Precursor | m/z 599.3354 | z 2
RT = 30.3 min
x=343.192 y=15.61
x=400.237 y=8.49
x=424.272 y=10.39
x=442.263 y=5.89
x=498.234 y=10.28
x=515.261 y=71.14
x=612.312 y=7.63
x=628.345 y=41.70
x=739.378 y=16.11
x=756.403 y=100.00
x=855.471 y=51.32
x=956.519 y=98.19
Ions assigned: 515.261 -> y5 | 628.345 -> y6 +L | 756.403 -> y7 +Q | 855.471 -> y8 +V | 956.519 -> y9 +T | 442.263 -> b5 | 498.234 -> y5-NH3 | 739.378 -> y7-NH3
Interpretation: AAVTVQLPGGER
How sure: probable, 90%
Modified residues: none
Calculated mass: 1196.6513 Da
Explained intensity: 90%
Specificity: one end was not made by the enzyme

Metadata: Sample organism: Arabidopsis thaliana. Sample conditions: strain: Col-0; time: 2.5 weeks growth; medium: soil, 16 hour photoperiod. Peptides were produced with trypsin as the protease. The experiment used Q Exactive as its mass spectrometer.